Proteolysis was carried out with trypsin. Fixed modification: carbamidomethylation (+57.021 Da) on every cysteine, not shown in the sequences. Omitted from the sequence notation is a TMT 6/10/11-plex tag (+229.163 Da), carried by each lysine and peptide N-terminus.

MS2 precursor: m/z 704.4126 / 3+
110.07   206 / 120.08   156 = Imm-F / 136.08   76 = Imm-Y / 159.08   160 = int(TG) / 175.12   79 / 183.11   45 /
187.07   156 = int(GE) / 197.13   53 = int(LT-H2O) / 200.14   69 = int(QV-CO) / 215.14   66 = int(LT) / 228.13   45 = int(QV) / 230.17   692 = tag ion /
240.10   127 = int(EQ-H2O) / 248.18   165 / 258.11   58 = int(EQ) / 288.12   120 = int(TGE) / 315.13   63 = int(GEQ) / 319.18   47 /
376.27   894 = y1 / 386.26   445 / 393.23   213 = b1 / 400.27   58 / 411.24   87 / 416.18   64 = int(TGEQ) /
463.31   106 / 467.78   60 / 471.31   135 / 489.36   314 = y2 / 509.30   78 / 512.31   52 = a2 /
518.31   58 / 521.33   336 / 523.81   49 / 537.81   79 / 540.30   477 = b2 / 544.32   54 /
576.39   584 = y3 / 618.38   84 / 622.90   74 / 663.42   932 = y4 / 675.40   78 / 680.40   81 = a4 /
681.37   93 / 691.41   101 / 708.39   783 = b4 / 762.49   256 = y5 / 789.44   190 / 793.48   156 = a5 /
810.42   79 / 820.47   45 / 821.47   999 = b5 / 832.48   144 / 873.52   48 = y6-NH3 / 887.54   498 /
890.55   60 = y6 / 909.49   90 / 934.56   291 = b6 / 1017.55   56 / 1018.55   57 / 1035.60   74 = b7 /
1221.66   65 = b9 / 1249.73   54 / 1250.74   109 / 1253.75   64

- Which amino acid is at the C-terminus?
  K, that is, lysine.

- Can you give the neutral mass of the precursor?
  The calculation (m/z − 1.00728) × 3 returns 2110.216 Da.

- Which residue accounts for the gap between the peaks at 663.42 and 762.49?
  The residue mass of valine (V) is 99.07, which matches the gap of 99.07.

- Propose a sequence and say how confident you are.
  YFPALLTGEQVSSLK [0.99]

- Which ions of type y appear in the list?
  y1, y2, y3, y4, y5 and y6.

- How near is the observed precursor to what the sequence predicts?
  m/z (calc) = 704.4099; error = +3.8 ppm.